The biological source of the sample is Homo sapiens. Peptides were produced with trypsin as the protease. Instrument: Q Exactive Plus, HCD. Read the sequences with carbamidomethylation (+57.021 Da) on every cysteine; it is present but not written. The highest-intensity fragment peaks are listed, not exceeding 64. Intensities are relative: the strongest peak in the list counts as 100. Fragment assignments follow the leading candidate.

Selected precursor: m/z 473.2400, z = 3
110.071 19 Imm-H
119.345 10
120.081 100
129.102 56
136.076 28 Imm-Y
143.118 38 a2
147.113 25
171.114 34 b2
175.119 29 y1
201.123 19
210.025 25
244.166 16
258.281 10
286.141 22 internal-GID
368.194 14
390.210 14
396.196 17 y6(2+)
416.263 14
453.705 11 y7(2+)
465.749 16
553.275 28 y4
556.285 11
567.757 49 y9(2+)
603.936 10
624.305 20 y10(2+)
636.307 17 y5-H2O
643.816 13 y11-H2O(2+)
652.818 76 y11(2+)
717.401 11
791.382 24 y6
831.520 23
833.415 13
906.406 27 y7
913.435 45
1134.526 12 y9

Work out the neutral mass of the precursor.
Taking the proton mass 1.00728 off the m/z and then multiplying by 3 gives 1416.698 Da.

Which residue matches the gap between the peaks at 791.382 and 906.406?
The match is aspartate (D): gap 115.024, residue mass 115.027.

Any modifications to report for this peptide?
No.

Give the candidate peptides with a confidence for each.
IGIDIDHTQSYR
Certainty: secure, 99%